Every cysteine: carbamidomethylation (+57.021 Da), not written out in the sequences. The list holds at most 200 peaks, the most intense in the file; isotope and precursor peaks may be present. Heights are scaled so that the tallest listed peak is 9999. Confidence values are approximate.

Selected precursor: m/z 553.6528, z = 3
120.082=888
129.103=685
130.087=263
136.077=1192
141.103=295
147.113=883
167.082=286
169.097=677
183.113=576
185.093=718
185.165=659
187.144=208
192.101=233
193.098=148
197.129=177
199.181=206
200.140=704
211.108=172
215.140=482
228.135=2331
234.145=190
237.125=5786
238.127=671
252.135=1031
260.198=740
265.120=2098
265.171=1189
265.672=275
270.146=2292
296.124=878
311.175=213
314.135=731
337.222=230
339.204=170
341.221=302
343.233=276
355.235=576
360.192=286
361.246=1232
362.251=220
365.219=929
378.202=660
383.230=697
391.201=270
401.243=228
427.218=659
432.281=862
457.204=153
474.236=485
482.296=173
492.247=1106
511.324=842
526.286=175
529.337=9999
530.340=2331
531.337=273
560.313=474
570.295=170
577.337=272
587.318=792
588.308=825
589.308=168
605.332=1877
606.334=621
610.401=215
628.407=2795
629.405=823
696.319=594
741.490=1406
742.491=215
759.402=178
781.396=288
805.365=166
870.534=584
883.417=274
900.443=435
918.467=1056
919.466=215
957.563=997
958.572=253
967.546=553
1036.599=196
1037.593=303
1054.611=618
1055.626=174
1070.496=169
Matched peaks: 147.113 y1 +K; 260.198 y2 +L; 361.246 y3 +T; 432.281 y4 +A; 529.337 y5 +P; 265.171 y5^2; 628.407 y6 +V; 741.490 y7 +I; 870.534 y8 +E; 957.563 y9 +S; 1054.611 y10 +P; 265.120 b2 +TY; 378.202 b3 +L; 492.247 b4 +N; 605.332 b5 +L; 918.467 b8 +PSE; 129.103 y1-H2O; 130.087 y1-NH3; 343.233 y3-H2O; 511.324 y5-H2O; 610.401 y6-H2O; 1036.599 y10-H2O; 1037.593 y10-NH3; 360.192 b3-H2O; 474.236 b4-H2O; 587.318 b5-H2O; 588.308 b5-NH3; 900.443 b8-H2O; 237.125 a2; 577.337 a5; 141.103 int(PA-CO); 167.082 int(PS-H2O); 169.097 int(PA); 185.093 int(PS); 187.144 int(TL-CO); 197.129 int(VP); 200.140 int(LN-CO); 215.140 int(TL); 228.135 int(LN); 252.135 int(PAT-H2O); 270.146 int(PAT); 296.124 int(PSE-H2O); 314.135 int(PSE); 341.221 int(LNL); 383.230 int(PATL); 391.201 int(YLN); 427.218 int(LPSE); 526.286 int(PSEIV); 136.077 immonium Y; 238.127 a2 isotope; 265.672 y5^2 isotope; 362.251 y3 isotope; 530.340 y5 isotope; 589.308 b5-NH3 isotope; 606.334 b5 isotope; 629.405 y6 isotope; 742.491 y7 isotope; 919.466 b8 isotope; 958.572 y9 isotope
Best match: TYLNLPSEIVPATLK (confidence 0.99)
Modified residues: none
Molecular formula: C77H127N17O23
Monoisotopic mass: 1657.9291 Da
Error: +4.5 ppm
Share of listed intensity explained: 87%
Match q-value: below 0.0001
Protein match: Small ribosomal subunit protein eS10y (RPS10B, Q9FFS8)
Position in protein: 79-93
Taxon: Arabidopsis thaliana
Order taken from the database: T1-Y2

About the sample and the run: Material from Arabidopsis thaliana was analysed. Conditions of this sample: strain: Col-0; genotype: wild type; material: seedlings (cotyledons); treatment: none (no lincomycin); time: 6 days after sowing; extract: soluble protein fraction. Enzyme: trypsin. Instrument: Q Exactive.